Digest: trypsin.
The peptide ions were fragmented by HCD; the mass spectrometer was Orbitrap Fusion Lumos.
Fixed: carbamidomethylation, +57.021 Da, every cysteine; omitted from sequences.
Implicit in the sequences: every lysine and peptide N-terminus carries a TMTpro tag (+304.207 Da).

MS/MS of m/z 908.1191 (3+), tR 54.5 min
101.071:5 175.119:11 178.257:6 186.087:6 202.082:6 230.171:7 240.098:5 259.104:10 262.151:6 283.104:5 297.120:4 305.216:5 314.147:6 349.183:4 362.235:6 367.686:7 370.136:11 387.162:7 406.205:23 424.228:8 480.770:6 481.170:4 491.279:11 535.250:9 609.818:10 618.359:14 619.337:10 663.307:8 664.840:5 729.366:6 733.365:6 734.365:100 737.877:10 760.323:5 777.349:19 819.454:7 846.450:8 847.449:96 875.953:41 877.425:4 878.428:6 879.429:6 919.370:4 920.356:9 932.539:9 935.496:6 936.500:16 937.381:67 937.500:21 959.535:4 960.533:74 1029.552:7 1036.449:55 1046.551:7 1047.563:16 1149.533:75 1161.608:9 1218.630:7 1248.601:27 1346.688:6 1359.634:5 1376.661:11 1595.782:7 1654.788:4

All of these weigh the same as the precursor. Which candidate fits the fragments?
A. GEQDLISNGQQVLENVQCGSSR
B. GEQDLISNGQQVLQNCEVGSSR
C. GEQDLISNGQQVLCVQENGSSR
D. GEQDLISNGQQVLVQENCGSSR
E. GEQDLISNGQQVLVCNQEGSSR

E

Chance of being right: 0.99
Assigned peaks: immonium Q 101.071, y1 175.119, int(GQ) 186.087, int(SN) 202.082, int(SNG) 259.104, y2 262.151, tag ion 305.216, int(GQQ) 314.147, y3 349.183, b1 362.235, int(SNGQ) 387.162, y4 406.205, b2 491.279, y5 535.250, b3 619.337, y6 663.307, b4 734.365, y7-NH3 760.323, y7 777.349, a5 819.454, b5 847.449, y8-H2O 919.370, y8-NH3 920.356, a6 932.539, y8 937.381, b6 960.533, b7-H2O 1029.552, y9 1036.449, b7 1047.563, y10 1149.533, b8 1161.608, b9 1218.630, y11 1248.601, b10 1346.688, y12-NH3 1359.634, y12 1376.661